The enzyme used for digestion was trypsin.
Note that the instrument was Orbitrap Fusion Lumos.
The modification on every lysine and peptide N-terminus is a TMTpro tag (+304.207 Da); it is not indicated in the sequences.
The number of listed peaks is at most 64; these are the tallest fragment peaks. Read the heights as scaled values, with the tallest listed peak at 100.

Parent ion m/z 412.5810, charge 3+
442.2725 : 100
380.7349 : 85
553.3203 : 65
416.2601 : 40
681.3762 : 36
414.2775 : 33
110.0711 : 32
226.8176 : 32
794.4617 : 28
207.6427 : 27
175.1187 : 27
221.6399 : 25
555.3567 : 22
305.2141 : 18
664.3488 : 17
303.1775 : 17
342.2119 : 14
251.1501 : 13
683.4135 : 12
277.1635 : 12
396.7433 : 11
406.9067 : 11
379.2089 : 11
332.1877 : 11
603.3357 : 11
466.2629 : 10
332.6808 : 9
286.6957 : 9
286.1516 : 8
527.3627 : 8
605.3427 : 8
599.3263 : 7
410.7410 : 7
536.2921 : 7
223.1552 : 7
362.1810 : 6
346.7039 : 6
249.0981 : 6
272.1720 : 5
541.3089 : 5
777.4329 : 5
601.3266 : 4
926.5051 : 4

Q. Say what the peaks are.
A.
  175.1187 y1
  303.1775 y2
  416.2601 y3
  553.3203 y4
  277.1635 y4++
  681.3762 y5
  794.4617 y6
  442.2725 b1
  221.6399 b1++
  555.3567 b2
  683.4135 b3
  342.2119 b3++
  410.7410 b4++
  286.1516 y2-NH3
  536.2921 y4-NH3
  664.3488 y5-NH3
  332.6808 y5-NH3++
  777.4329 y6-NH3
  414.2775 a1
  527.3627 a2
  406.9067 parent-NH3+++
  223.1552 HL-CO internal
  251.1501 HL internal
  379.2089 LQH internal
  110.0711 imm. H
  305.2141 cleaved tag

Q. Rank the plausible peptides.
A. HLQHLQR
Assignment confidence: 99%
Other possibilities: -

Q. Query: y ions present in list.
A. y1, y2, y3, y4, y5 and y6.

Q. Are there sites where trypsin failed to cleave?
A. The peptide contains none.

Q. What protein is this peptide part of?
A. DNA mismatch repair protein MutS (B9G79_04695, A0A1Z3N612), residues 93 to 99.